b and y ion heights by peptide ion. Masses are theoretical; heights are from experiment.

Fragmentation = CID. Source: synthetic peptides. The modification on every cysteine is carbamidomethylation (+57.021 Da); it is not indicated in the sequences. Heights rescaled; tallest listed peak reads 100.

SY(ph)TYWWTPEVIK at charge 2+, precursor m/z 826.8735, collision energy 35
• 260.197 → 2 = y2+
• 331.069 → 8 = b2+
• 359.265 → 2 = y3+
• 432.117 → 13 = b3+
• 585.361 → 58 = y5+
• 595.180 → 15 = b4+
• 686.408 → 100 = y6+
• 781.259 → 29 = b5+
• 783.357 → 2 = y11++
• 872.488 → 90 = y7+
• 967.339 → 32 = b6+
• 1058.567 → 52 = y8+
• 1068.386 → 16 = b7+
• 1221.630 → 14 = y9+
• 1294.482 → 2 = b9+
• 1322.678 → 15 = y10+
• 1393.550 → 6 = b10+
• 1506.634 → 7 = b11+

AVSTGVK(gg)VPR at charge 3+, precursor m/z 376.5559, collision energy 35
• 171.113 → 10 = b2+
• 175.119 → 2 = y1+
• 272.172 → 8 = y2+
• 307.193 → 12 = y4++
• 356.727 → 1 = y5++
• 385.238 → 5 = y6++
• 435.761 → 3 = y7++
• 479.277 → 100 = y8++
• 515.282 → 2 = b6+
• 528.812 → 4 = y9++
• 613.378 → 3 = y4+

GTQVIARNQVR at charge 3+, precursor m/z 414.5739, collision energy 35
• 159.076 → 12 = b2+
• 274.187 → 2 = y2+
• 287.135 → 7 = b3+
• 336.699 → 6 = y5++
• 363.716 → 5 = b7++
• 372.217 → 31 = y6++
• 386.203 → 10 = b4+
• 402.246 → 12 = y3+
• 428.759 → 60 = y7++
• 478.293 → 100 = y8++
• 484.767 → 3 = b9++
• 499.287 → 6 = b5+
• 516.289 → 5 = y4+
• 534.301 → 18 = b10++
• 542.323 → 96 = y9++
• 570.325 → 2 = b6+

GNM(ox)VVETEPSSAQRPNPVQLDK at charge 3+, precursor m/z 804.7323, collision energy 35
• 319.107 → 7 = b3+
• 418.175 → 9 = b4+
• 517.244 → 10 = b5+
• 533.804 → 2 = y9++
• 602.351 → 1 = y5+
• 633.352 → 2 = y11++
• 646.286 → 6 = b6+
• 676.868 → 3 = y12++
• 699.404 → 2 = y6+
• 720.384 → 4 = y13++
• 747.334 → 15 = b7+
• 751.849 → 3 = b14++
• 768.910 → 56 = y14++
• 833.431 → 22 = y15++
• 876.377 → 8 = b8+
• 883.955 → 45 = y16++
• 910.499 → 2 = y8+
• 948.477 → 83 = y17++
• 998.011 → 100 = y18++
• 1019.487 → 1 = b19++
• 1047.545 → 43 = y19++
• 1121.063 → 1 = y20++
• 1133.542 → 2 = b21++

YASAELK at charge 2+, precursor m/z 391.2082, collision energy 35
• 147.113 → 3 = y1+
• 235.108 → 43 = b2+
• 260.197 → 16 = y2+
• 322.140 → 3 = b3+
• 460.277 → 5 = y4+
• 522.219 → 6 = b5+
• 547.309 → 100 = y5+
• 618.346 → 17 = y6+
• 635.304 → 2 = b6+

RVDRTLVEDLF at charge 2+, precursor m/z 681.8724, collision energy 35
• 371.204 → 11 = b3+
• 420.756 → 3 = b7++
• 485.277 → 15 = b8++
• 527.305 → 2 = b4+
• 542.791 → 100 = b9++
• 599.333 → 20 = b10++
• 628.353 → 2 = b5+
• 992.541 → 9 = y8+

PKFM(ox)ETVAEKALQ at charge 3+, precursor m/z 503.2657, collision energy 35
• 147.076 → 5 = y1+
• 187.115 → 1 = b3++
• 226.155 → 3 = b2+
• 260.160 → 3 = y2+
• 260.633 → 6 = b4++
• 294.671 → 3 = y5++
• 330.190 → 24 = y6++
• 331.198 → 61 = y3+
• 373.223 → 3 = b3+
• 375.678 → 10 = b6++
• 379.724 → 7 = y7++
• 425.212 → 26 = b7++
• 430.248 → 10 = y8++
• 459.293 → 14 = y4+
• 460.731 → 19 = b8++
• 494.769 → 48 = y9++
• 520.259 → 2 = b4+
• 525.252 → 4 = b9++
• 568.287 → 2 = y10++
• 588.335 → 26 = y5+
• 589.300 → 15 = b10++
• 624.818 → 8 = b11++
• 641.821 → 5 = y11++
• 649.301 → 4 = b5+
• 659.372 → 54 = y6+
• 681.360 → 100 = b12++
• 705.869 → 1 = y12++
• 750.349 → 7 = b6+
• 758.441 → 9 = y7+
• 849.417 → 13 = b7+
• 859.488 → 8 = y8+
• 920.455 → 1 = b8+

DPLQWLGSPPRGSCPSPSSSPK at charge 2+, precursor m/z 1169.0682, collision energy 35
• 602.314 → 2 = y6+
• 640.309 → 2 = b5+
• 753.393 → 2 = b6+
• 786.399 → 3 = y8+
• 897.446 → 3 = b8+
• 942.457 → 3 = y18++
• 1006.486 → 4 = y19++
• 1063.028 → 4 = y20++
• 1090.483 → 2 = y11+
• 1096.016 → 1 = b21++
• 1111.555 → 100 = y21++
• 1247.653 → 1 = b11+
• 1440.690 → 13 = y14+
• 1527.722 → 2 = y15+
• 1551.737 → 2 = b14+
• 1584.744 → 7 = y16+
• 1697.828 → 2 = y17+
• 1735.822 → 2 = b16+
• 1883.907 → 1 = y18+

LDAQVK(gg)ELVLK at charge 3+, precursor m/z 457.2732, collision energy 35
• 130.602 → 1 = y2++
• 147.113 → 6 = y1+
• 229.118 → 25 = b2+
• 236.678 → 2 = y4++
• 260.197 → 25 = y2+
• 300.155 → 5 = b3+
• 301.200 → 2 = y5++
• 359.265 → 28 = y3+
• 385.214 → 14 = b6++
• 422.269 → 100 = y6++
• 428.214 → 15 = b4+
• 449.735 → 3 = b7++
• 471.803 → 19 = y7++
• 472.349 → 32 = y4+
• 506.277 → 8 = b8++
• 527.282 → 40 = b5+
• 535.832 → 6 = y8++
• 555.811 → 13 = b9++
• 571.351 → 88 = y9++
• 601.392 → 47 = y5+
• 612.353 → 4 = b10++
• 628.864 → 96 = y10++
• 769.420 → 2 = b6+
• 843.530 → 7 = y6+
• 898.463 → 3 = b7+
• 942.598 → 3 = y7+
• 1011.547 → 1 = b8+
• 1110.615 → 2 = b9+